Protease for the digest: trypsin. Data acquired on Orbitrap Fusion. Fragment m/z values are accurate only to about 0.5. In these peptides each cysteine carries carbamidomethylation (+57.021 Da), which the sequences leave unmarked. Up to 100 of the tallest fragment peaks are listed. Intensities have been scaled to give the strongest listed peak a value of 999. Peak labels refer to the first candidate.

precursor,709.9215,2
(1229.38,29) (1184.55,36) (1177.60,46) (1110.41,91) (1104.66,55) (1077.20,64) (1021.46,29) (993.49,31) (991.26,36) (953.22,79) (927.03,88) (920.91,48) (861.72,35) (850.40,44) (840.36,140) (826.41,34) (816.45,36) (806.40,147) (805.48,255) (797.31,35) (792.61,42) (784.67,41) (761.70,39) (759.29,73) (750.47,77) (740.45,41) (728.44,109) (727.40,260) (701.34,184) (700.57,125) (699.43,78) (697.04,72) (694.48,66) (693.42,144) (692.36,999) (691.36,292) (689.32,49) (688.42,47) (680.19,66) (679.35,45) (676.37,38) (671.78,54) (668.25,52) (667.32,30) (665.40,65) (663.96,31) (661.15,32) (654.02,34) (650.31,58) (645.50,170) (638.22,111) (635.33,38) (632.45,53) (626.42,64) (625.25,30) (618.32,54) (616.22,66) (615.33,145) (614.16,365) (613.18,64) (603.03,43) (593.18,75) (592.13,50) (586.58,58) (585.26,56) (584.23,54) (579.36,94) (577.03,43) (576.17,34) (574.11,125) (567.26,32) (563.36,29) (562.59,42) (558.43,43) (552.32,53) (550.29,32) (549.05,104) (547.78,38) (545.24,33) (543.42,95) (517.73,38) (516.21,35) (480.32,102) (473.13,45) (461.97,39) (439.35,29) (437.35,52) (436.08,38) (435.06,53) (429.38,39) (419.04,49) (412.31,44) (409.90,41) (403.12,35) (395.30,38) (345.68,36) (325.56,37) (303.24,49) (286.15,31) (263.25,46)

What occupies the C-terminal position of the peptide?
It is arginine (R).

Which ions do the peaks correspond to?
y2 +QR 303.24 | y5 +PVD 614.16 | y6 +L 727.40 | y7 +L 840.36 | b5 579.36 | b6 +L 692.36 | b7 +L 805.48 | y10-NH3 1177.60 | y11-H2O++ 645.50 | y5 13C 615.33 | b6 13C 693.42 | y6 13C 728.44 | b7 13C 806.40

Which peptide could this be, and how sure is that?
(pyro)-QLLQILLPVDQR 0.95

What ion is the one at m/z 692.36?
For m/z 692.36, the assignment is b6: the first 6 residues (QLLQIL), charge 1+.

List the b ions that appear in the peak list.
b5, b6 and b7.